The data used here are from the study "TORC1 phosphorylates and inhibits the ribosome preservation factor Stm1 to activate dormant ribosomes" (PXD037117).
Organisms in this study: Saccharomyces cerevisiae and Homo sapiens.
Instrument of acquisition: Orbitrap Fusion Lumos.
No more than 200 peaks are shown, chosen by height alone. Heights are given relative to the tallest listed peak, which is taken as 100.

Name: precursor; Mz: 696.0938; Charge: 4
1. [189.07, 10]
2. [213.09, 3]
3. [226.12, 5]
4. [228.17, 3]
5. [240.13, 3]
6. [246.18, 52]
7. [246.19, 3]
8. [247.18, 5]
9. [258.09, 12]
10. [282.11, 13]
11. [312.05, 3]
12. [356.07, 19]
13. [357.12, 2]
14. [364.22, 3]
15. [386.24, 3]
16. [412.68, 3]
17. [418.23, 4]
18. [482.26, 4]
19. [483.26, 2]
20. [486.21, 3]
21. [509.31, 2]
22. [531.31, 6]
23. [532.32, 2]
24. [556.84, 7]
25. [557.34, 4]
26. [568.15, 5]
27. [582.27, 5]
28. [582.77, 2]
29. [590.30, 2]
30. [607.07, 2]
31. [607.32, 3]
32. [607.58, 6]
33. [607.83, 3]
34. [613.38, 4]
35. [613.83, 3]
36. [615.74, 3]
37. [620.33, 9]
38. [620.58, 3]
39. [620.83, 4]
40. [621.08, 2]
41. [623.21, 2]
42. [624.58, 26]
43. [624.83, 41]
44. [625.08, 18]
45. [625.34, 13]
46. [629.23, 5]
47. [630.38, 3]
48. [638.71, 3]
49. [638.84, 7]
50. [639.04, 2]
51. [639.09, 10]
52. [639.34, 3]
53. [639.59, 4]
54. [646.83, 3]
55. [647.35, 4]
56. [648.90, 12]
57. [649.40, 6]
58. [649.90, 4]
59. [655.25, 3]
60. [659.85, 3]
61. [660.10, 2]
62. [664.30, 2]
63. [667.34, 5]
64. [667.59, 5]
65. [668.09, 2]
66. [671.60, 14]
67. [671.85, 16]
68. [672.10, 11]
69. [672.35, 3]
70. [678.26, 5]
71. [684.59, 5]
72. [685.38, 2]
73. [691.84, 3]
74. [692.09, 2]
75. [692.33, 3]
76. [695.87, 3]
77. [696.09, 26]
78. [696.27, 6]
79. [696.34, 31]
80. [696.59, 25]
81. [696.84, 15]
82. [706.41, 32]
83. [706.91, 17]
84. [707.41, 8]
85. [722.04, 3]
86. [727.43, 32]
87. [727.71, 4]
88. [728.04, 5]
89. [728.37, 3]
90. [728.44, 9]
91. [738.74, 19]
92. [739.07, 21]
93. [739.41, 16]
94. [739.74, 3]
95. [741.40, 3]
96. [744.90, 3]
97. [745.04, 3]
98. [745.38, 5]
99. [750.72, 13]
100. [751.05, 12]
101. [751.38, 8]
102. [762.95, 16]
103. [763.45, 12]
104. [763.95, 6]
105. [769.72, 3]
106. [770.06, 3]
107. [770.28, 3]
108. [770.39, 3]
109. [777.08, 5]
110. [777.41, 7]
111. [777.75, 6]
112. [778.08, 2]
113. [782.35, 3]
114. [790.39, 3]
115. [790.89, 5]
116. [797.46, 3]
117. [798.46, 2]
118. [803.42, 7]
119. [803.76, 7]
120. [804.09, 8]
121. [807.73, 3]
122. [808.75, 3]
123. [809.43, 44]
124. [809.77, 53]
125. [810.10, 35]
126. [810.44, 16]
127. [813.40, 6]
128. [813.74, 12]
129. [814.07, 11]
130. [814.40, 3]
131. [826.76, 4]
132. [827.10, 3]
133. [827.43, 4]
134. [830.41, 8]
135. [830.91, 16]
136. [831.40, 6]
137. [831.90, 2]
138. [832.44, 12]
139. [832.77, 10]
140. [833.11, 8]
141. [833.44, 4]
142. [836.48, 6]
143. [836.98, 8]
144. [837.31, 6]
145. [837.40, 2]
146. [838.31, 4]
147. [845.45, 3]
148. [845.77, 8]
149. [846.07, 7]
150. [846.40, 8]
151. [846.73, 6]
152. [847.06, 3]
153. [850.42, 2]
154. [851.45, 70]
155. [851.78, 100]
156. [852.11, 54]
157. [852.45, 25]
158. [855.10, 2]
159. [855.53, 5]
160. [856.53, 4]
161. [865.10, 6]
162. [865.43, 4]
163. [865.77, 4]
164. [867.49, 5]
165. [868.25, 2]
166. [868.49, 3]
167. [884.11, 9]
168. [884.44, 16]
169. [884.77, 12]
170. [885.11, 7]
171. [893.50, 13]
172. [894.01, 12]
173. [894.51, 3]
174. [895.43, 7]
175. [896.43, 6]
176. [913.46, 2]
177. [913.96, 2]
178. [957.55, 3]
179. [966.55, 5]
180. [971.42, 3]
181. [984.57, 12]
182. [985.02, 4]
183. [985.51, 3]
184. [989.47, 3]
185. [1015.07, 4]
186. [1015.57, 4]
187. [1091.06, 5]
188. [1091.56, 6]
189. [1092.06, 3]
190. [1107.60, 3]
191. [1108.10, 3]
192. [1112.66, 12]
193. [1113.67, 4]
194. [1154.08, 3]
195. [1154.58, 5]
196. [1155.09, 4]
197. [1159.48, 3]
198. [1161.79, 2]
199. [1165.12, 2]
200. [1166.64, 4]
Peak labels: 246.18 y2, 418.23 y4, 531.31 y5, 630.38 y6, 727.43 y7, 364.22 y7^2, 855.53 y8, 984.57 y9, 1112.66 y10, 556.84 y10^2, 613.38 y11^2, 648.90 y12^2, 706.41 y13^2, 762.95 y14^2, 836.48 y15^2, 893.50 y16^2, 957.55 y17^2, 638.71 y17^3, 1015.07 y18^2, 1107.60 y20^2, 738.74 y20^3, 1165.12 y21^2, 777.08 y21^3, 809.43 y22^3, 607.32 y22^4, 865.10 y23^3, 884.11 y24^3, 189.07 b2, 356.07 b3, 568.15 b5, 868.25 b8, 629.23 b11^2, 807.73 b22^3, 846.07 b23^3, 228.17 y2-H2O, 966.55 y9-H2O, 258.09 b3-H3PO4, 655.25 b7-H3PO4, 770.28 b8-H3PO4, 1159.48 b11-H3PO4, 671.60 p-H3PO4^4, 691.84 p-NH3^4, 696.09 p^4, 213.09 PD internal, 386.24 KEK internal, 482.26 PVIGD internal, 247.18 y2 13C, 483.26 PVIGD internal 13C, 532.32 y5 13C, 557.34 y10^2 13C, 607.58 y22^4 13C, 607.83 y22^4 13C2, 639.04 y17^3 13C, 649.40 y12^2 13C, 649.90 y12^2 13C2, 671.85 p-H3PO4^4 13C, 672.10 p-H3PO4^4 13C2, 672.35 p-H3PO4^4 13C3, 692.09 p-NH3^4 13C, 692.33 p-NH3^4 13C2, 696.34 p^4 13C, 696.59 p^4 13C2, 696.84 p^4 13C3, 706.91 y13^2 13C, 707.41 y13^2 13C2, 739.07 y20^3 13C, 739.41 y20^3 13C2, 739.74 y20^3 13C3, 763.45 y14^2 13C, 763.95 y14^2 13C2, 777.41 y21^3 13C, 777.75 y21^3 13C2, 778.08 y21^3 13C3, 809.77 y22^3 13C, 810.10 y22^3 13C2, 810.44 y22^3 13C3, 836.98 y15^2 13C, 846.40 b23^3 13C, 846.73 b23^3 13C2, 847.06 b23^3 13C3, 856.53 y8 13C, 865.43 y23^3 13C, 865.77 y23^3 13C2, 884.44 y24^3 13C, 884.77 y24^3 13C2, 885.11 y24^3 13C3, 894.01 y16^2 13C, 894.51 y16^2 13C2, 1015.57 y18^2 13C, 1108.10 y20^2 13C, 1113.67 y10 13C
Candidate peptides:
1. MGS(+79.97)PDGQDKNFIDAIKEKPVIGDVK - 99%
Calculated monoisotopic mass: 2780.3456 Da; Share of listed intensity explained: 52%; Bonds covered: 22 of 24; Measured neutral mass: 2780.346 Da; Residues the ladder does not order: G6-Q7, V24-K25